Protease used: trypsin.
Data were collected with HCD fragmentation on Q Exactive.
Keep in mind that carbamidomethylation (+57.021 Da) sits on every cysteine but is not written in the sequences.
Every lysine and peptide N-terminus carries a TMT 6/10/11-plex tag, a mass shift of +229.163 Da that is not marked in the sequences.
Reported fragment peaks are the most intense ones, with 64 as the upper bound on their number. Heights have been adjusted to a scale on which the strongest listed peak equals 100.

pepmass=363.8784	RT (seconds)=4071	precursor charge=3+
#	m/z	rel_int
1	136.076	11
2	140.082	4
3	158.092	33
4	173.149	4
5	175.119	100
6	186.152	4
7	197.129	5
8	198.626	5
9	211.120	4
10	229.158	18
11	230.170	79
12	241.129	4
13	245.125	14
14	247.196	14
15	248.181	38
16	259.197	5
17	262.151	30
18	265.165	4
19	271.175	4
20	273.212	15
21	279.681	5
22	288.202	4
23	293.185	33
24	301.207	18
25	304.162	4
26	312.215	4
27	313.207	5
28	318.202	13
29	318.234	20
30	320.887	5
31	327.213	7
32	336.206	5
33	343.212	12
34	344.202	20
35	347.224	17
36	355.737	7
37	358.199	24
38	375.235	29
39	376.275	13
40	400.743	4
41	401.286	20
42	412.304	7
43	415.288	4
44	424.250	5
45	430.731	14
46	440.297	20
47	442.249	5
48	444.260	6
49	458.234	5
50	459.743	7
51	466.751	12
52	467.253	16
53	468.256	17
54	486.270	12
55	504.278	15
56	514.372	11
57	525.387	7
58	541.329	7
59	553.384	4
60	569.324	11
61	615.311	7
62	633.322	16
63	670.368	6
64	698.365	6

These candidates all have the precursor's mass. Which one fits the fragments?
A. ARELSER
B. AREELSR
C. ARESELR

Best fit: B
Matching the b and y ions to the spectrum gives 6 for A, 8 for B and 6 for C.

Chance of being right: 99%
Fragment annotation: 175.119 -> y1, 230.170 -> intact tag, 158.092 -> y1-NH3, 262.151 -> y2, 375.235 -> y3, 358.199 -> b4++, 301.207 -> b1, 229.158 -> b2++, 633.322 -> y5, 504.278 -> y4, 273.212 -> a1, 245.125 -> y2-NH3, 486.270 -> y4-H2O, 569.324 -> b3-NH3, 615.311 -> y5-H2O, 698.365 -> b4-NH3